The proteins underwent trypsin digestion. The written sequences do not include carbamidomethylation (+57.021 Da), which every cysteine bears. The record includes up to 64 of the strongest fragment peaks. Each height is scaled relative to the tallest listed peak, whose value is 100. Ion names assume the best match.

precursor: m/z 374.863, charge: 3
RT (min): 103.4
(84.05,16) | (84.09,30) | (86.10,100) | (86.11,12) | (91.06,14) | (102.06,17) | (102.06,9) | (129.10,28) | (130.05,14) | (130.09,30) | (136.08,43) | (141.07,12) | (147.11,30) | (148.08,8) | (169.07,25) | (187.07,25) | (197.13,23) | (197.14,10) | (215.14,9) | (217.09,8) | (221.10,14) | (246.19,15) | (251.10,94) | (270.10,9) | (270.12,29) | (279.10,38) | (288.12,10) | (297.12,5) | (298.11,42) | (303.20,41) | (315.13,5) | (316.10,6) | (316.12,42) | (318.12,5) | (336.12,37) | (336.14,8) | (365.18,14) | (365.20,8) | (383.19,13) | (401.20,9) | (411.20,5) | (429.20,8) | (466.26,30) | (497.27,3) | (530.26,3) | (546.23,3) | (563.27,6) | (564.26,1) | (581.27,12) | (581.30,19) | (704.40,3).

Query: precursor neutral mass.
1121.567 Da, found by subtracting 1.00728 from the m/z and multiplying the difference by 3.

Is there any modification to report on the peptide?
None.

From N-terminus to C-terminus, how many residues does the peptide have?
10 residues long.

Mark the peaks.
147.11 y(1) +K
303.20 y(3) +GV
466.26 y(4) +Y
581.30 y(5) +D
497.27 y(9)++
187.07 b(2) +EG
316.12 b(3) +E
429.20 b(4) +I
129.10 y(1)-H2O
564.26 y(5)-NH3
169.07 b(2)-H2O
298.11 b(3)-H2O
411.20 b(4)-H2O
102.06 a(1)
288.12 a(3)
86.10 imm(L/I)
136.08 imm(Y)

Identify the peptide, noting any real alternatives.
EGEIIDYGVK (99%)

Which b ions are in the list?
b2, b3 and b4.

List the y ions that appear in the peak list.
y1, y3, y4, y5 and y9.

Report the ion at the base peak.
Identity of m/z 86.10: imm(L/I) - the immonium ion of leucine or isoleucine.